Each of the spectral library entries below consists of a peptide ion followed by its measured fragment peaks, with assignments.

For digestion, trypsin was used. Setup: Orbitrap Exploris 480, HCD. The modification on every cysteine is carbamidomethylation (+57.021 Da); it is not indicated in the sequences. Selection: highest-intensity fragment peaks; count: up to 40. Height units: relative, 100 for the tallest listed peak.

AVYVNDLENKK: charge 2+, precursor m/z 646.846
{129.102, 23%} = y1-H2O
{130.087, 5%} = y1-NH3
{136.076, 100%} = Imm-Y
{143.118, 74%} = a2
{147.113, 14%} = y1
{158.092, 5%}
{171.113, 28%} = b2
{175.119, 37%}
{228.990, 5%}
{235.144, 35%} = int. VY-CO
{244.092, 9%} = int. EN
{249.159, 6%}
{260.196, 8%}
{263.139, 13%} = int. VY
{271.104, 6%}
{289.118, 6%}
{289.146, 5%}
{300.156, 6%}
{334.176, 21%} = b3
{370.172, 12%}
{388.184, 8%}
{389.251, 13%} = y3
{403.227, 23%}
{483.264, 5%}
{500.292, 9%}
{501.281, 5%}
{517.344, 6%}
{518.297, 15%} = y4
{561.791, 12%} = y9^2
{628.391, 24%}
{629.266, 6%}
{629.364, 6%}
{631.379, 11%} = y5
{746.404, 11%} = y6
{843.416, 8%} = y7-NH3
{860.447, 41%} = y7
{861.439, 28%}
{959.517, 24%} = y8
{960.504, 17%}
{1122.577, 26%} = y9
Conf.: confident

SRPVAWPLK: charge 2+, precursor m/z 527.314
{129.102, 19%} = y1-H2O
{130.066, 13%}
{130.086, 24%} = y1-NH3
{147.113, 41%} = y1
{159.092, 22%} = Imm-W
{183.149, 14%} = int. PL-CO
{187.087, 5%}
{211.144, 9%} = int. PL
{227.114, 16%} = b2-NH3
{228.980, 5%}
{244.141, 11%} = b2
{258.124, 2%} = int. AW
{260.197, 6%} = y2
{268.165, 3%} = int. PVA
{335.194, 7%}
{339.238, 2%} = y3-H2O
{349.192, 16%} = b6^2
{357.250, 32%} = y3
{383.722, 4%}
{397.719, 9%} = b7^2
{405.747, 3%} = y7^2
{440.260, 4%} = b4
{454.245, 3%} = int. PVAW
{483.302, 5%} = a5
{509.317, 2%}
{510.308, 2%}
{511.299, 35%} = b5
{543.328, 4%} = y4
{608.353, 2%}
{665.374, 10%}
{669.384, 32%} = a6
{680.347, 2%} = b6-NH3
{697.378, 100%} = b6
{794.436, 3%} = b7
{810.485, 9%} = y7
{879.519, 25%} = a8
{907.513, 22%} = b8
{924.546, 2%}
{925.529, 4%}
{953.440, 2%}
Conf.: confident

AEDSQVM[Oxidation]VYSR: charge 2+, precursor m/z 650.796
{129.102, 17%}
{136.076, 19%} = Imm-Y
{147.113, 15%}
{155.082, 23%}
{173.092, 100%} = a2
{175.071, 9%} = int. DS-CO
{175.119, 19%} = y1
{200.139, 8%} = int. QV-CO
{201.087, 76%} = b2
{203.066, 14%} = int. DS
{216.098, 12%} = int. SQ
{228.134, 11%} = int. QV
{234.145, 16%}
{245.076, 12%} = int. ED
{260.197, 13%}
{262.151, 29%} = y2
{270.145, 8%}
{313.114, 14%} = int. DSQ-H2O
{316.113, 31%} = b3
{331.124, 13%} = int. DSQ
{391.197, 19%}
{403.146, 10%} = b4
{423.260, 9%}
{425.213, 47%} = y3
{440.720, 7%} = y7-H2O^2
{524.282, 38%} = y4
{531.202, 8%} = b5
{607.319, 47%} = y5-CH4SO
{671.318, 70%} = y5
{706.388, 56%} = y6-CH4SO
{770.386, 68%} = y6
{817.423, 7%}
{834.445, 24%} = y7-CH4SO
{881.417, 8%} = y7-NH3
{898.444, 23%} = y7
{921.478, 34%} = y8-CH4SO
{985.476, 29%} = y8
{1036.505, 63%} = y9-CH4SO
{1083.479, 8%} = y9-NH3
{1100.503, 50%} = y9
Conf.: confident